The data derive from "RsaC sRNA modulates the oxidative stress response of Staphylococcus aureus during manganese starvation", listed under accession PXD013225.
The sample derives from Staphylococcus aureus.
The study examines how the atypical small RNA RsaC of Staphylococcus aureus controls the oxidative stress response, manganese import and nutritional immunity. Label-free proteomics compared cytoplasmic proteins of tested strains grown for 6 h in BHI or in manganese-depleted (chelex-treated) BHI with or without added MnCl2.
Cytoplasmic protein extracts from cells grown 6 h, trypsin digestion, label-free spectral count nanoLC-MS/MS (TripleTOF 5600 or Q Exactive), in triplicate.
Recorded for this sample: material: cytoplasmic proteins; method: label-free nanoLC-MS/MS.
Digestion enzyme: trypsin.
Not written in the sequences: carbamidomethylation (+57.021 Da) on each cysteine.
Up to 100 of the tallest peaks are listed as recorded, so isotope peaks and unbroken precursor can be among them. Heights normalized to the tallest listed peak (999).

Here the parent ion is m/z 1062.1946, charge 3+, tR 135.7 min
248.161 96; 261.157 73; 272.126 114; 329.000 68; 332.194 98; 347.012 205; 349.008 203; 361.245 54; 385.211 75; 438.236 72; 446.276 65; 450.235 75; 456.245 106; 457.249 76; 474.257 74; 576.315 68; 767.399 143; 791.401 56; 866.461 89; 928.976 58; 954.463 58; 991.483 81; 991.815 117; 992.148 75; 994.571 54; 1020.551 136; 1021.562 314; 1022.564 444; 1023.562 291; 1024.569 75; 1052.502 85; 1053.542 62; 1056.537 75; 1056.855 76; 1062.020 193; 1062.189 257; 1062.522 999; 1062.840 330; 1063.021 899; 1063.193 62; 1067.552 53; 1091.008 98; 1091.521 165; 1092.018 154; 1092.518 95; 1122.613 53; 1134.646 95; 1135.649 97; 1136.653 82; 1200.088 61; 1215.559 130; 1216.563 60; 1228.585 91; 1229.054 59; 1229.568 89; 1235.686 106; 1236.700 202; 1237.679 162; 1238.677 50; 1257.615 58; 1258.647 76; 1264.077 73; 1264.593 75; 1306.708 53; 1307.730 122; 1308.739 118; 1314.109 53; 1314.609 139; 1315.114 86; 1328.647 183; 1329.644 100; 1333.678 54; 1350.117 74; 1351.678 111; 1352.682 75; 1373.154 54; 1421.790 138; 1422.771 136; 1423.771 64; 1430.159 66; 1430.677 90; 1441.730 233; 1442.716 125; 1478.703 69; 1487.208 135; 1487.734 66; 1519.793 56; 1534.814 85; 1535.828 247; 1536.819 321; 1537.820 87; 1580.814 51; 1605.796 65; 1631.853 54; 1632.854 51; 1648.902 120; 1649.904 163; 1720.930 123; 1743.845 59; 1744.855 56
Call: VIIDTEDHEYIIYTQNDQKVYNELTK [confident, 99%]
Chemical formula: C142H218N34O49
Theoretical neutral mass: 3183.5612 Da
Mass error: +0.2 ppm
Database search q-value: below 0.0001
Species: Staphylococcus aureus
Explained peaks:
- b12, 1441.730
- b11, 1328.647
- y6, 767.399
- b10, 1215.559
- y24^3+i, 991.815
- y11, 1351.678
- b11+i, 1329.644
- y2, 248.161
- y7, 866.461
- b9, 1052.502
- y24^3, 991.483
- y11+i, 1352.682
- y24^3+2i, 992.148
- precursor-NH3^3, 1056.537
- y23^2, 1430.159
- y19^2, 1200.088
- b10+i, 1216.563
- y14, 1743.845
- y15^2, 928.976
- y20^2, 1257.615
- y14+i, 1744.855
- y8, 994.571
- y11-H2O, 1333.678
- y3, 361.245
- y9, 1122.613
- y13, 1580.814